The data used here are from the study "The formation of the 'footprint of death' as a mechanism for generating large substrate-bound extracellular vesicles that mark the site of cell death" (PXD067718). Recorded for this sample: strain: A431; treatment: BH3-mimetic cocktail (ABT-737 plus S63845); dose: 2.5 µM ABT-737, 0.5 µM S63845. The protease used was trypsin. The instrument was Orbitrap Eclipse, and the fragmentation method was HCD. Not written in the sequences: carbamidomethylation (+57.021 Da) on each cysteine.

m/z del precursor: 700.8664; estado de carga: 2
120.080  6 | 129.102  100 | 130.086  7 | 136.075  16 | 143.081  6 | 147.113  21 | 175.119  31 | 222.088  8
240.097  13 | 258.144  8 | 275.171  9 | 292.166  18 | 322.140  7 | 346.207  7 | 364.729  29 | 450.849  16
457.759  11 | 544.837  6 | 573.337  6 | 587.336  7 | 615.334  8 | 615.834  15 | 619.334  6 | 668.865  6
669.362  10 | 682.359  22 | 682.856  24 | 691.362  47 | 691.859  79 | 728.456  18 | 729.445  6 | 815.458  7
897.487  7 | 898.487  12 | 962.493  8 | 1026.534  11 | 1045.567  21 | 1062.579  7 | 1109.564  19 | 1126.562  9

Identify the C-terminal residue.
Lysine, K.

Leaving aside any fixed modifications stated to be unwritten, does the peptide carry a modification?
Yes, it is modified: oxidation on M4.

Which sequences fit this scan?
YKFM[+15.9949]ELNLAQK
Conf.: 0.99

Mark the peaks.
120.080 Imm-F, 129.102 y1-H2O, 130.086 y1-NH3, 136.075 Imm-Y, 147.113 y1, 258.144 y2-NH3, 275.171 y2, 292.166 b2, 346.207 y3, 573.337 y5, 587.336 y10-CH4SO^2+, 619.334 y10^2+, 668.865 prec-CH4SO^2+, 669.362 prec-CH4SO^2+ 13C, 691.859 prec-H2O^2+, 815.458 y7, 962.493 y8, 1045.567 y9-CH4SO, 1109.564 y9, 1126.562 b9

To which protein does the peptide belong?
Prefoldin subunit 3 (VBP1, P61758), residues 60 to 70.